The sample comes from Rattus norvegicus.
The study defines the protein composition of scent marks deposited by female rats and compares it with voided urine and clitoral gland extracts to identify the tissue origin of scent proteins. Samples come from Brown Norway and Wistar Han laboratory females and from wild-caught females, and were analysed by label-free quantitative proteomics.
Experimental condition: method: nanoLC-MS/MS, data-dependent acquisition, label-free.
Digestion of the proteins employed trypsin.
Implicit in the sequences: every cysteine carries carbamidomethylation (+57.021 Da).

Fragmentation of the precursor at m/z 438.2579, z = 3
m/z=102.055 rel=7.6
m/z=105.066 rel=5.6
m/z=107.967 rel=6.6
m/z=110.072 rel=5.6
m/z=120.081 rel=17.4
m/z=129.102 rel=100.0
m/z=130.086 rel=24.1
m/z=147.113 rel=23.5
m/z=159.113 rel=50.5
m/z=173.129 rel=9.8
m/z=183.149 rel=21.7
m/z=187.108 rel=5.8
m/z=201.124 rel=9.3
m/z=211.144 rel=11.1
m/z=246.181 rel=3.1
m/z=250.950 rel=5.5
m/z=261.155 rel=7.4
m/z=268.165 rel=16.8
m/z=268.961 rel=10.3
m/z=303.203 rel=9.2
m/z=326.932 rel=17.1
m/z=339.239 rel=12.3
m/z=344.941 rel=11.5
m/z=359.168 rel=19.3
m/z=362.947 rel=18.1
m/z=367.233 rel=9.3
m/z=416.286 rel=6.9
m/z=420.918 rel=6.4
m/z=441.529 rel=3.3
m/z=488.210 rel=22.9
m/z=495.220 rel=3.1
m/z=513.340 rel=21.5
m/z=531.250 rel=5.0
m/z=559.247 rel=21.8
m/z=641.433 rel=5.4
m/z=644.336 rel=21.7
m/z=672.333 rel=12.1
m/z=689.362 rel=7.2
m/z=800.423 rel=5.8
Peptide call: RSDEALKPLGVK (confidence 99%)
Mods: none | Error: +0.6 ppm | Matched intensity: 60% | Backbone bonds with an ion: 9 of 11 | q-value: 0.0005 | Species: Rattus norvegicus | Cleavage: one end was not made by the enzyme
What each peak is: 102.055 imm(E) | 129.102 y(1)-H2O | 130.086 y(1)-NH3 | 147.113 y(1) | 246.181 y(2) | 268.165 int. PLG | 303.203 y(3) | 339.239 int. LKP | 359.168 b(3) | 367.233 int. PLGV | 416.286 y(4) | 488.210 b(4) | 513.340 y(5) | 531.250 a(5) | 559.247 b(5) | 641.433 y(6) | 644.336 a(6) | 672.333 b(6) | 800.423 b(7)